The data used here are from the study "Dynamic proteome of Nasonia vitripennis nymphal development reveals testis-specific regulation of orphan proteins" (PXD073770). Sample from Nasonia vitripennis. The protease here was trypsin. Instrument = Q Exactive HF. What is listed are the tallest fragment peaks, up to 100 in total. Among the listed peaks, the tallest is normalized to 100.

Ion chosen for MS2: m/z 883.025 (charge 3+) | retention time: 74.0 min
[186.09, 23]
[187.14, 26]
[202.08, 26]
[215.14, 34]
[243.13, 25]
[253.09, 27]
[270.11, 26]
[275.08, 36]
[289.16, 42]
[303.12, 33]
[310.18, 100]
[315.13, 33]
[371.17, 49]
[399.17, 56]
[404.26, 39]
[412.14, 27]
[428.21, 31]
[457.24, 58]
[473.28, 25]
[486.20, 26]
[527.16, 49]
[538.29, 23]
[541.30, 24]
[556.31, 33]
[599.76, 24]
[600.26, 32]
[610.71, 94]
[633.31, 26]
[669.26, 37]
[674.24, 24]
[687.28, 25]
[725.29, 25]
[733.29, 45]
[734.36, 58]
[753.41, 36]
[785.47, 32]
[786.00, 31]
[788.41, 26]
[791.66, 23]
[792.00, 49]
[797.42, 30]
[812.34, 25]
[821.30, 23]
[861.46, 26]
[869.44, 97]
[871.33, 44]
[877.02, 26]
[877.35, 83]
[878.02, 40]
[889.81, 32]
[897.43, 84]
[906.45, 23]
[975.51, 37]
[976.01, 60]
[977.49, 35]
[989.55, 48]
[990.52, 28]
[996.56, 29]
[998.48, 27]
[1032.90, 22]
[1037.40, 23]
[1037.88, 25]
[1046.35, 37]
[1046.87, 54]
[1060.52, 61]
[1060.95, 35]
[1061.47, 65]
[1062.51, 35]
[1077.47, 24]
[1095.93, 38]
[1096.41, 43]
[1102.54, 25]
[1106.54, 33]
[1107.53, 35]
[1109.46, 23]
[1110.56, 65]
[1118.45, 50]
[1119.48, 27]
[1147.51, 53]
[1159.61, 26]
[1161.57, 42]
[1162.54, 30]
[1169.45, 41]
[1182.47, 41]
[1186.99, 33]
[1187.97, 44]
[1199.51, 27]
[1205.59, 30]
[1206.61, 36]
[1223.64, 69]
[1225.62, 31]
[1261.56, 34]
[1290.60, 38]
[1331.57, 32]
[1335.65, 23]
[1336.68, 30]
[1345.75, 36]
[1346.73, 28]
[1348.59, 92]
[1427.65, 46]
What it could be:
- NC(cam)HDFFFVDHEYEPSEVFYK + a calcium ion in place of two protons (+37.947 Da) (site open), 90%
From protein: Uncharacterized protein (100118565, A0A7M6UW47)
Species: Nasonia vitripennis
Observed mass: 2646.053 Da
Peak identities: 310.18 [y2], 457.24 [y3], 556.31 [y4], 869.44 [y7], 998.48 [y8], 1290.60 [y10], 1427.65 [y11], 1060.95 [y16++], 1118.45 [y17++], 1186.99 [y18++], 791.66 [y18+++], 275.08 [b2], 412.14 [b3], 527.16 [b4], 674.24 [b5], 821.30 [b6], 610.71 [b9++], 889.81 [b13++], 1095.93 [b17++], 1169.45 [b18++], 1109.46 [y17-H2O++], 1037.88 [b16-NH3++], 877.02 [p-H2O+++], 877.35 [p-NH3+++], 792.00 [y18+++ iso1]